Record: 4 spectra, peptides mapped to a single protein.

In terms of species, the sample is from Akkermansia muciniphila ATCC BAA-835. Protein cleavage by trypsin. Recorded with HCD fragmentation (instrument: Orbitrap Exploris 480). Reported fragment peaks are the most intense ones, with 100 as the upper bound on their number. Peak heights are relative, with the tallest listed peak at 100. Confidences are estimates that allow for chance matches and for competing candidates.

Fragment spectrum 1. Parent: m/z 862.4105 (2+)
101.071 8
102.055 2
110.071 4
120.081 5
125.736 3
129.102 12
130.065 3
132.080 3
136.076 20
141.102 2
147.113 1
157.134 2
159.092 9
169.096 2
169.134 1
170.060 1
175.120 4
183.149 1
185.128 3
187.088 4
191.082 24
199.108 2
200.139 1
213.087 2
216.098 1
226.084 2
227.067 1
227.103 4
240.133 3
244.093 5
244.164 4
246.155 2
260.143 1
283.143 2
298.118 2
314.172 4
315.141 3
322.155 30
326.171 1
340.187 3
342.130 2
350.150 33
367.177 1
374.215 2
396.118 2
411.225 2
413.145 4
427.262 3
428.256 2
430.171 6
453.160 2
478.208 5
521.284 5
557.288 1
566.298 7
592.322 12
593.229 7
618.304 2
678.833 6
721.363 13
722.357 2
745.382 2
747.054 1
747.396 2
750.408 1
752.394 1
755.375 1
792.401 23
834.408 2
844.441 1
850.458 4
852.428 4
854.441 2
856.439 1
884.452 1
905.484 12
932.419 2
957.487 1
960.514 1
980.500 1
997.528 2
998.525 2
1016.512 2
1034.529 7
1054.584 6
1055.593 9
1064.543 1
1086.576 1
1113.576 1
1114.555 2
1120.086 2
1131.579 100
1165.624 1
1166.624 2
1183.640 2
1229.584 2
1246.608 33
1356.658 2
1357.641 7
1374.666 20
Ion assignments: [(175.120, "y(1)+ +R"), (246.155, "y(2)+ +A"), (374.215, "y(3)+ +Q"), (521.284, "y(4)+ +F"), (592.322, "y(5)+ +A"), (721.363, "y(6)+ +E"), (792.401, "y(7)+ +A"), (905.484, "y(8)+ +L"), (1034.529, "y(9)+ +E"), (1131.579, "y(10)+ +P"), (566.298, "y(10)++"), (1246.608, "y(11)+ +D"), (1374.666, "y(12)+ +Q"), (350.150, "b(2)+ +YW"), (478.208, "b(3)+ +Q"), (932.419, "b(7)+"), (1016.512, "y(9)-H2O+"), (1113.576, "y(10)-H2O+"), (1114.555, "y(10)-NH3+"), (557.288, "y(10)-H2O++"), (1229.584, "y(11)-NH3+"), (1356.658, "y(12)-H2O+"), (1357.641, "y(12)-NH3+"), (678.833, "y(12)-H2O++"), (322.155, "a(2)+"), (157.134, "internal LA-CO"), (185.128, "internal LA"), (199.108, "internal PE-CO"), (213.087, "internal DP"), (216.098, "internal QD-CO"), (227.103, "internal PE"), (244.093, "internal QD"), (314.172, "internal ELA"), (340.187, "internal PEL"), (342.130, "internal DPE"), (411.225, "internal PELA"), (430.171, "internal WQD"), (101.071, "immonium Q"), (102.055, "immonium E"), (120.081, "immonium F"), (136.076, "immonium Y"), (159.092, "immonium W")]
Peptide: YWQDPELAEAFQAR
Reliability: very strong, 99%

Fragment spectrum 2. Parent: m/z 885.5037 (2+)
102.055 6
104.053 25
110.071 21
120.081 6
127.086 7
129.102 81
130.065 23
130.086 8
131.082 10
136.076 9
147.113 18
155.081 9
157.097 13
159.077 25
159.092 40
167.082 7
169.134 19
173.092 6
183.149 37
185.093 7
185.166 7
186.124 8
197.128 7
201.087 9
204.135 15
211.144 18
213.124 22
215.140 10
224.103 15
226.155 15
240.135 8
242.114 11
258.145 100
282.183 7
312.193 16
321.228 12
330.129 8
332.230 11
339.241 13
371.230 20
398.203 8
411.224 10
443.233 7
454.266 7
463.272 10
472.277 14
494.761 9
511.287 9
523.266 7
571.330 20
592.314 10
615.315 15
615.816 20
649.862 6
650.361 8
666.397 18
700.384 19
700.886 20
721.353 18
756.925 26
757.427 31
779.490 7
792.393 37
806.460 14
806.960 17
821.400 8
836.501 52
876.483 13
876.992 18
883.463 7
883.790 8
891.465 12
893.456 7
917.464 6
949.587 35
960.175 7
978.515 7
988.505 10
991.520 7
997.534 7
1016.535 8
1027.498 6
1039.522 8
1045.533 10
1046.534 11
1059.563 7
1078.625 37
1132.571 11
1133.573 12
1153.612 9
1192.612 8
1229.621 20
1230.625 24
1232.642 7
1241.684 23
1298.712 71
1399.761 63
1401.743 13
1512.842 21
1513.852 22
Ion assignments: [(147.113, "y(1)+ +K"), (666.397, "y(5)+"), (836.501, "y(7)+ +GL"), (949.587, "y(8)+ +L"), (1078.625, "y(9)+ +E"), (1241.684, "y(10)+ +Y"), (1298.712, "y(11)+ +G"), (649.862, "y(11)++"), (1399.761, "y(12)+ +T"), (700.384, "y(12)++"), (1512.842, "y(13)+ +L"), (756.925, "y(13)++"), (806.460, "y(14)++ +V"), (159.077, "b(2)+ +SA"), (258.145, "b(3)+ +V"), (371.230, "b(4)+ +L"), (472.277, "b(5)+ +T"), (821.400, "b(8)+ +GYE"), (991.520, "b(10)+ +LG"), (129.102, "y(1)-H2O+"), (130.086, "y(1)-NH3+"), (240.135, "b(3)-H2O+"), (454.266, "b(5)-H2O+"), (511.287, "b(6)-H2O+"), (131.082, "a(2)+"), (876.483, "parent-H2O++"), (102.055, "immonium E"), (136.076, "immonium Y"), (650.361, "y(11)++ M+1"), (700.886, "y(12)++ M+1"), (757.427, "y(13)++ M+1"), (806.960, "y(14)++ M+1"), (876.992, "parent-H2O++ M+1"), (1513.852, "y(13)+ M+1")]
Peptide: SAVLTGYELGLSRYLK
Reliability: strong, 90%

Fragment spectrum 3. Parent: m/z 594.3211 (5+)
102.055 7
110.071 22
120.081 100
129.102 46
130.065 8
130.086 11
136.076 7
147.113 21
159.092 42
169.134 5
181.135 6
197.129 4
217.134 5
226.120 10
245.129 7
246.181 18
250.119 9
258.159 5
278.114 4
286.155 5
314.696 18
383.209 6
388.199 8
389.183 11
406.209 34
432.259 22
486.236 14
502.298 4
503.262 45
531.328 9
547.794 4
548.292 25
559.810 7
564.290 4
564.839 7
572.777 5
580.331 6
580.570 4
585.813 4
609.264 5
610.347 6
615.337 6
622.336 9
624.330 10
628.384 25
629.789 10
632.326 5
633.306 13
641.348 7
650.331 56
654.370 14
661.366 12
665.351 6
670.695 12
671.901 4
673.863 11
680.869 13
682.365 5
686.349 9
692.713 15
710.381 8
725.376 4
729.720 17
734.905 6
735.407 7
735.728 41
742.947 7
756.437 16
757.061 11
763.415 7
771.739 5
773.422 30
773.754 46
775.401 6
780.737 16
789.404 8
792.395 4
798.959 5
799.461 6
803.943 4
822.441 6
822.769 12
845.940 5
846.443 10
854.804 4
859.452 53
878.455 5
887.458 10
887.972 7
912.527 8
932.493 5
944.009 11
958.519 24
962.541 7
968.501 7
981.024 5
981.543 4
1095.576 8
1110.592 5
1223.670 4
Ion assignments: [(147.113, "y(1)+ +K"), (246.181, "y(2)+ +V"), (432.259, "y(3)+ +W"), (531.328, "y(4)+ +V"), (628.384, "y(5)+ +P"), (314.696, "y(5)++"), (756.437, "y(7)+ +GA"), (859.452, "y(8)+ +C"), (958.519, "y(9)+ +V"), (1095.576, "y(10)+ +H"), (548.292, "y(10)++"), (734.905, "y(13)++ +FLI"), (798.959, "y(14)++ +K"), (912.527, "y(16)++ +NI"), (654.370, "y(17)+++ +H"), (692.713, "y(18)+++ +D"), (735.728, "y(19)+++ +E"), (773.422, "y(20)+++ +L"), (822.441, "y(21)+++ +F"), (854.804, "y(22)+++ +P"), (406.209, "b(3)+ +KNY"), (503.262, "b(4)+ +P"), (650.331, "b(5)+ +F"), (763.415, "b(6)+ +L"), (572.777, "b(9)++ +EDH"), (629.789, "b(10)++ +N"), (686.349, "b(11)++ +I"), (670.695, "b(16)+++"), (757.061, "b(19)+++ +VCG"), (780.737, "b(20)+++ +A"), (129.102, "y(1)-H2O+"), (130.086, "y(1)-NH3+"), (226.120, "b(2)-NH3+"), (388.199, "b(3)-H2O+"), (389.183, "b(3)-NH3+"), (486.236, "b(4)-NH3+"), (632.326, "b(5)-H2O+"), (633.306, "b(5)-NH3+"), (622.336, "a(5)+"), (169.134, "internal PV-CO"), (197.129, "internal PV"), (217.134, "internal PF-CO"), (245.129, "internal PF"), (250.119, "internal NY-CO"), (258.159, "internal VW-CO"), (278.114, "internal NY"), (286.155, "internal VW"), (383.209, "internal PVW"), (102.055, "immonium E"), (110.071, "immonium H"), (120.081, "immonium F"), (136.076, "immonium Y"), (159.092, "immonium W"), (735.407, "y(13)++ M+1"), (773.754, "y(20)+++ M+1"), (799.461, "y(14)++ M+1"), (822.769, "y(21)+++ M+1")]
Peptide: KNYPFLEDHNIKFLIHVCGAPVWVK
Reliability: very strong, 99%

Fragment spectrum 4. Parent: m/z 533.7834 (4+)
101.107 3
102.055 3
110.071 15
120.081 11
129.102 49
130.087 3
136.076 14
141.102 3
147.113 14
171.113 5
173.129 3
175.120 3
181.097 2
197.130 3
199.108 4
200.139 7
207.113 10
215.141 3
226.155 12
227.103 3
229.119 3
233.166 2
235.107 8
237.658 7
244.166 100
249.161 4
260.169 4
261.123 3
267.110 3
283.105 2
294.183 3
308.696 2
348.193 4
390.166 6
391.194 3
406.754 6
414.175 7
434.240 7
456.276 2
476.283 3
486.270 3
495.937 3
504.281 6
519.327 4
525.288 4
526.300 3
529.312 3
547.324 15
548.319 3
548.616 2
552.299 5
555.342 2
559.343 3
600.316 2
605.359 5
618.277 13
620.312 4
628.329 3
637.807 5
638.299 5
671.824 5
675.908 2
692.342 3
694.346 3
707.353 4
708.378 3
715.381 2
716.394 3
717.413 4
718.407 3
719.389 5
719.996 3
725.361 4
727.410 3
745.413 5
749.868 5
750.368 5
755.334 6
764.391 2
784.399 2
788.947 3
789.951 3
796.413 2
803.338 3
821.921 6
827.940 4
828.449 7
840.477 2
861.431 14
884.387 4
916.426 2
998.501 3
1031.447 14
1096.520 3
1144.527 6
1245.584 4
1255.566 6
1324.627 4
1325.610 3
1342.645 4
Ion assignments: [(147.113, "y(1)+ +K"), (244.166, "y(2)+ +P"), (764.391, "y(6)+"), (861.431, "y(7)+ +P"), (998.501, "y(8)+ +H"), (637.807, "y(10)++ +FE"), (694.346, "y(11)++ +I"), (200.139, "b(2)+ +AK"), (434.240, "b(4)+ +SF"), (547.324, "b(5)+ +L"), (129.102, "y(1)-H2O+"), (130.087, "y(1)-NH3+"), (226.155, "y(2)-H2O+"), (784.399, "y(13)-H2O++"), (529.312, "b(5)-H2O+"), (727.410, "b(7)-H2O+"), (821.921, "b(14)-H2O++"), (519.327, "a(5)+"), (348.193, "internal SFL"), (390.166, "internal PYE"), (414.175, "internal FEH"), (476.283, "internal KSFL"), (618.277, "internal PYEID"), (725.361, "internal PTIFEH"), (101.107, "immonium K"), (102.055, "immonium E"), (110.071, "immonium H"), (120.081, "immonium F"), (136.076, "immonium Y")]
Peptide: AKSFLPTIFEHPYEIDPK
Reliability: very strong, 99%

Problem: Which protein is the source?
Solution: Alpha-glucan phosphorylase (Amuc_0235, B2UMC9).

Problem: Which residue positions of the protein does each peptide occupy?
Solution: AKSFLPTIFEHPYEIDPK (2-19), KNYPFLEDHNIKFLIHVCGAPVWVK (91-115), YWQDPELAEAFQAR (304-317), SAVLTGYELGLSRYLK (417-432).

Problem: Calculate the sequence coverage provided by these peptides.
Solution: 13%, that is 73 of 554 residues.